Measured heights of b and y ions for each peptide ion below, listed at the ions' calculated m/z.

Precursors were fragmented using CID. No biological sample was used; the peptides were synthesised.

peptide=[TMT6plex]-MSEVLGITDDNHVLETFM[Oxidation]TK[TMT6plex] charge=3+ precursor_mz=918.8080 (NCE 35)
771.427=100 (y4)
898.440=95 (y13 2+)
1114.602=47 (y7)
820.911=45 (b13 2+)
877.453=40 (b14 2+)
983.493=32 (y15 2+)
941.975=31 (b15 2+)
872.475=24 (y5)
846.459=22 (b6)
1001.518=21 (y6)
959.543=20 (b7)
1290.645=20 (b10)
1404.688=20 (b11)
376.276=16 (y1)
789.438=16 (b5)
847.917=16 (y12 2+)
676.354=14 (b4)
1175.618=13 (b9)
1213.670=13 (y8)
992.498=12 (b16 2+)
1190.074=11 (b19 2+)
790.403=10 (y11 2+)
501.262=8 (y6 2+)
577.285=8 (b3)
624.359=8 (y3)
1139.550=8 (b18 2+)
477.323=7 (y2)
1066.033=7 (b17 2+)
732.890=6 (y10 2+)
1154.091=5 (y18 2+)
675.868=4 (y9 2+)
1060.591=4 (b8)
1197.607=4 (y19 2+)
1089.569=3 (y17 2+)
361.211=2 (b1)
448.243=2 (b2)
954.982=2 (y14 2+)
1040.035=2 (y16 2+)
386.217=1 (y4 2+)
1350.729=1 (y9)
1541.747=1 (b12)

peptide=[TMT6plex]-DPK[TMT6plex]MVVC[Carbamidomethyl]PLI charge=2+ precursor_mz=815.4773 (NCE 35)
749.930=100 (b9 2+)
644.862=64 (b7 2+)
564.846=32 (b6 2+)
345.197=25 (b1)
1128.685=25 (b6)
1285.757=23 (y9)
799.508=19 (b3)
515.312=15 (b5 2+)
693.388=14 (b8 2+)
1029.617=13 (b5)
1288.716=12 (b7)
502.269=10 (y4)
342.239=7 (y3)
930.548=5 (b4)
643.382=3 (y9 2+)
700.406=3 (y6)
601.338=1 (y5)

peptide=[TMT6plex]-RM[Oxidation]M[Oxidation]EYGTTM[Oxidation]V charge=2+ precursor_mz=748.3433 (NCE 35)
689.804=100 (b9 2+)
616.286=60 (b8 2+)
687.302=40 (y6)
809.385=20 (b4)

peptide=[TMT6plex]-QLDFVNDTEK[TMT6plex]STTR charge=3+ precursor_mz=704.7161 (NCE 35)
763.904=100 (y11 2+)
526.301=87 (y7 2+)
586.340=60 (b3)
1061.547=41 (b7)
690.370=21 (y10 2+)
969.515=21 (b13 2+)
411.256=18 (y5 2+)
877.960=17 (y13 2+)
733.408=16 (b4)
821.504=16 (y5)
358.229=13 (b1)
824.951=13 (b10 2+)
832.477=12 (b5)
471.313=7 (b2)
868.467=7 (b11 2+)
640.836=5 (y9 2+)
946.520=5 (b6)
464.246=4 (y4)
1051.594=4 (y7)
1291.637=4 (b9)
583.814=3 (y8 2+)
918.991=3 (b12 2+)
1280.664=3 (y9)
377.214=2 (y3)
475.777=2 (y6 2+)
950.547=2 (y6)
276.167=1 (y2)
1166.621=1 (y8)

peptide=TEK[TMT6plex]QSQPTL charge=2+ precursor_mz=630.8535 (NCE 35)
931.505=100 (b6)
330.202=51 (y3)
565.306=21 (b8 2+)
716.414=6 (b4)
803.446=6 (b5)
514.782=5 (b7 2+)
515.808=5 (y7 2+)
233.150=4 (y2)
458.261=4 (y4)
466.256=4 (b6 2+)
588.355=4 (b3)
545.293=2 (y5)
673.352=1 (y6)

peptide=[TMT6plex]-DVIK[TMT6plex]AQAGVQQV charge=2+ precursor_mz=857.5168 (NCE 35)
798.977=100 (b11 2+)
734.948=86 (b10 2+)
670.919=30 (b9 2+)
621.385=28 (b8 2+)
557.350=26 (b3)
592.874=18 (b7 2+)
1340.830=18 (b9)
800.426=16 (y8)
1113.703=14 (b6)
914.608=11 (b4)
985.645=10 (b5)
1184.740=10 (b7)
1157.684=9 (y9)
345.197=8 (b1)
1241.762=7 (b8)
444.266=6 (b2)
1369.836=5 (y11)
1468.889=5 (b10)
579.346=3 (y9 2+)
1270.768=3 (y10)
374.203=2 (y3)
473.272=2 (y4)
601.330=2 (y6)
729.389=2 (y7)
530.293=1 (y5)
685.422=1 (y11 2+)

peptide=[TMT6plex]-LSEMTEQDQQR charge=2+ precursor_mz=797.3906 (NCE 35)
1163.545=100 (b8)
431.236=75 (y3)
1164.495=50 (y9)
1251.527=43 (y10)
920.460=36 (b6)
559.329=35 (b3)
1035.452=29 (y8)
674.322=28 (y5)
690.369=26 (b4)
1048.518=18 (b7)
343.254=17 (b1)
904.412=17 (y7)
1419.662=12 (b10)
430.286=11 (b2)
1291.604=10 (b9)
546.263=5 (y4)
803.364=5 (y6)
402.186=3 (y6 2+)
303.178=2 (y2)
791.417=2 (b5)
337.664=1 (y5 2+)

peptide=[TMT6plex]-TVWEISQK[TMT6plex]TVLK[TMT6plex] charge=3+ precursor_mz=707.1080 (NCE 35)
687.958=100 (y8 2+)
845.519=44 (y10 2+)
815.982=32 (b10 2+)
689.476=31 (y4)
895.053=29 (y11 2+)
945.524=26 (b6)
631.416=24 (y7 2+)
489.360=23 (y2)
745.408=23 (b4)
376.276=22 (y1)
872.524=22 (b11 2+)
752.479=19 (y9 2+)
588.428=16 (y3)
766.448=13 (b9 2+)
858.492=12 (b5)
430.286=11 (b2)
331.218=10 (b1)
523.871=9 (y5 2+)
587.900=9 (y6 2+)
715.924=9 (b8 2+)
616.366=8 (b3)
1046.734=3 (y5)
1073.583=3 (b7)
1261.824=3 (y7)
1174.792=1 (y6)

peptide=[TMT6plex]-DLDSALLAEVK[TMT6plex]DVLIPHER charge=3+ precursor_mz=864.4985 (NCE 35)
1027.611=100 (b15 2+)
971.069=79 (b14 2+)
538.273=72 (y4)
1010.094=49 (y16 2+)
573.308=44 (b3)
844.461=33 (b6)
914.527=33 (b13 2+)
717.935=28 (y10 2+)
807.479=25 (b11 2+)
1124.149=25 (y18 2+)
1028.583=24 (b8)
1209.188=23 (b18 2+)
731.377=22 (b5)
957.545=18 (b7)
764.441=17 (y6)
651.357=15 (y5)
1157.625=15 (b9)
660.340=13 (b4)
782.456=13 (y11 2+)
978.537=13 (y8)
817.975=11 (y12 2+)
931.059=10 (y14 2+)
1067.607=10 (y17 2+)
345.197=9 (b1)
668.401=9 (y9 2+)
458.281=7 (b2)
489.772=7 (y8 2+)
1144.667=7 (b17 2+)
966.578=6 (y15 2+)
1335.795=6 (y9)
1256.694=5 (b10)
874.517=3 (y13 2+)
1076.137=3 (b16 2+)
304.162=2 (y2)
382.724=2 (y6 2+)
441.220=2 (y3)
1434.863=2 (y10)
269.640=1 (y4 2+)
432.259=1 (y7 2+)
1563.906=1 (y11)
1634.943=1 (y12)

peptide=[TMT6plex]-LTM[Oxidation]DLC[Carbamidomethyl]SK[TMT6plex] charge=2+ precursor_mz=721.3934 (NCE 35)
736.422=100 (y4)
706.364=55 (b4)
343.254=24 (b1)
623.338=20 (y3)
376.276=18 (y1)
1099.532=18 (y7)
851.449=14 (y5)
463.308=12 (y2)
444.302=10 (b2)
819.448=7 (b5)
979.479=7 (b6)
998.485=6 (y6)
1066.511=6 (b7)
591.337=5 (b3)
426.228=2 (y5 2+)

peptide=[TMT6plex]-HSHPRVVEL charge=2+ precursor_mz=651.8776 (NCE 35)
586.330=100 (b8 2+)
936.526=44 (y8)
712.435=37 (y6)
591.320=34 (b3)
521.809=24 (b7 2+)
849.494=21 (y7)
367.229=17 (b1)
422.741=17 (b5 2+)
472.275=12 (b6 2+)
454.261=11 (b2)
615.382=5 (y5)
459.281=2 (y4)
688.373=2 (b4)
308.195=1 (y5 2+)
468.767=1 (y8 2+)
1042.611=1 (b7)

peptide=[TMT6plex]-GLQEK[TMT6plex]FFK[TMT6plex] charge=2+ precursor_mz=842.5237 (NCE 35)
1027.670=100 (y4)
657.377=77 (b4)
1308.772=72 (b7)
514.339=67 (y4 2+)
1014.635=67 (b5)
1161.703=57 (b6)
376.276=56 (y1)
670.413=55 (y3)
523.344=52 (y2)
528.334=43 (b3)
1156.713=42 (y5)
654.889=39 (b7 2+)
1284.772=35 (y6)
642.889=32 (y6 2+)
699.431=31 (y7 2+)
581.355=21 (b6 2+)
400.276=18 (b2)
1397.856=15 (y7)
578.860=14 (y5 2+)
287.192=12 (b1)
507.821=5 (b5 2+)